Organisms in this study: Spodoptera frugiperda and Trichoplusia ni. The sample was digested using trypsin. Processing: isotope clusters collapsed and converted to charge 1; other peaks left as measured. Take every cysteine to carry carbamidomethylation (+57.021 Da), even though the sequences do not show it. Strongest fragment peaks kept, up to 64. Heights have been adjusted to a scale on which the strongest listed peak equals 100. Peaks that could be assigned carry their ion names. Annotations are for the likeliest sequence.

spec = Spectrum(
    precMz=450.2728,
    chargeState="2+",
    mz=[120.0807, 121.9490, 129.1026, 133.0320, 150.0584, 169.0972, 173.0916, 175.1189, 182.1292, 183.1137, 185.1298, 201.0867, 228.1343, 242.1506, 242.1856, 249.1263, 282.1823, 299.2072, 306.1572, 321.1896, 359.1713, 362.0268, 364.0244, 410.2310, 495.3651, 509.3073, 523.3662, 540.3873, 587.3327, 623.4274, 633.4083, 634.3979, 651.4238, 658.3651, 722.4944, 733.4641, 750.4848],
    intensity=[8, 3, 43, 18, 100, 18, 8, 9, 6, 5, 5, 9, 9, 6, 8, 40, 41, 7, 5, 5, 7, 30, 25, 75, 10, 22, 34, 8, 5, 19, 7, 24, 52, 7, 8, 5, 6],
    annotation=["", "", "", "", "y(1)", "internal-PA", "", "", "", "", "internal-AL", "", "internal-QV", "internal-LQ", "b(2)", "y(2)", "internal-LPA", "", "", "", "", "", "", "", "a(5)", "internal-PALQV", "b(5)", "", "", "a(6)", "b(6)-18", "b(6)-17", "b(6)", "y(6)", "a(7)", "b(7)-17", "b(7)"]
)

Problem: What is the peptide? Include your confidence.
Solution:
#1 KLPALQVM: 95%